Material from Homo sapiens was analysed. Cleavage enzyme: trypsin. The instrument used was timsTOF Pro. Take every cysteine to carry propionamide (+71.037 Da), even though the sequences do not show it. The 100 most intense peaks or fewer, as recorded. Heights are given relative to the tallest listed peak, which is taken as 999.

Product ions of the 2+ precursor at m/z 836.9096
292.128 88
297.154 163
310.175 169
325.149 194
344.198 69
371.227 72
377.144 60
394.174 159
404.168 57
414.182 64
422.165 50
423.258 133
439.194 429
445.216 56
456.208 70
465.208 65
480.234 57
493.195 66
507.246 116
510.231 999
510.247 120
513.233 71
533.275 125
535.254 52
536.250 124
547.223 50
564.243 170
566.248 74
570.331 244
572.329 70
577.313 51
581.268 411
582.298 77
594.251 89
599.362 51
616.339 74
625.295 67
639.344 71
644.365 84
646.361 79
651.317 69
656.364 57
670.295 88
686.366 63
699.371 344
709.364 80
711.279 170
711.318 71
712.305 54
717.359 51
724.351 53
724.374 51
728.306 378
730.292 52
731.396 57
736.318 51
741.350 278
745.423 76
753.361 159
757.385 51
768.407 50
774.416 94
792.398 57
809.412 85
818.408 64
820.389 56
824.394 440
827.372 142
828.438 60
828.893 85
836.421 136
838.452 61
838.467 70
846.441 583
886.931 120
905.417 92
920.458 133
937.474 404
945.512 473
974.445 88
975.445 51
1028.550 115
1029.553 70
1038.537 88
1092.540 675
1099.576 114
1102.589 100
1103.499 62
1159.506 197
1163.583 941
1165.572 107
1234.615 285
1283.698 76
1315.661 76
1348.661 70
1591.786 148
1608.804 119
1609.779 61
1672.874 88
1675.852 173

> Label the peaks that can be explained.
297.154 -> a3, 310.175 -> y2, 325.149 -> b3, 422.165 -> b4-NH3, 423.258 -> y3, 439.194 -> b4, 510.231 -> b5, 564.243 -> b6-NH3, 570.331 -> y4, 581.268 -> b6, 582.298 -> y9^2, 699.371 -> y5, 711.279 -> b7-NH3, 724.374 -> y12^2, 728.306 -> b7, 827.372 -> b8, 828.438 -> y6-H2O, 846.441 -> y6, 945.512 -> y7, 974.445 -> b9, 975.445 -> b9 isotope, 1028.550 -> y8-CH4SO, 1029.553 -> y8-CH4SO isotope, 1092.540 -> y8, 1103.499 -> b10, 1163.583 -> y9, 1234.615 -> y10, 1348.661 -> y11

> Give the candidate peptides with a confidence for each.
(-17.03)-QNVNAAM(+15.99)VFEFLYK - 0.99